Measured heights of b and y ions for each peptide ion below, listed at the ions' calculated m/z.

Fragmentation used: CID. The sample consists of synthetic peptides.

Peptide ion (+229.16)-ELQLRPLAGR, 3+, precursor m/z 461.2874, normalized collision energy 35
<peaks>
  m/z 175.12: 7 "y1"
  m/z 232.14: 1 "y2"
  m/z 257.16: 7 "y5^2+"
  m/z 303.18: 6 "y3"
  m/z 335.21: 2 "y6^2+"
  m/z 359.21: 17 "b1"
  m/z 391.75: 7 "y7^2+"
  m/z 416.26: 7 "y4"
  m/z 435.27: 60 "b5^2+"
  m/z 472.30: 14 "b2"
  m/z 483.80: 1 "b6^2+"
  m/z 512.32: 42 "y9^2+"
  m/z 513.31: 100 "y5"
  m/z 540.34: 16 "b7^2+"
  m/z 575.86: 39 "b8^2+"
  m/z 600.36: 39 "b3"
  m/z 604.37: 47 "b9^2+"
  m/z 713.44: 10 "b4"
</peaks>

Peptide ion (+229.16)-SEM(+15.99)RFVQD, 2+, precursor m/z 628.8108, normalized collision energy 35
<peaks>
  m/z 446.24: 40 "b2"
  m/z 498.26: 20 "b6^2+"
  m/z 562.29: 100 "b7^2+"
  m/z 811.38: 20 "y6"
</peaks>

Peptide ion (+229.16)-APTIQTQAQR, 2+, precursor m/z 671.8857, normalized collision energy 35
<peaks>
  m/z 301.21: 31 "b1"
  m/z 302.16: 2 "y5^2+"
  m/z 303.18: 1 "y2"
  m/z 374.21: 2 "y3"
  m/z 398.26: 1 "b2"
  m/z 499.31: 5 "b3"
  m/z 502.27: 2 "y4"
  m/z 521.79: 4 "y9^2+"
  m/z 603.32: 6 "y5"
  m/z 612.39: 9 "b4"
  m/z 731.38: 7 "y6"
  m/z 740.45: 11 "b5"
  m/z 841.50: 4 "b6"
  m/z 844.46: 5 "y7"
  m/z 945.51: 3 "y8"
  m/z 969.56: 8 "b7"
  m/z 1040.59: 7 "b8"
  m/z 1042.56: 100 "y9"
  m/z 1168.65: 10 "b9"
</peaks>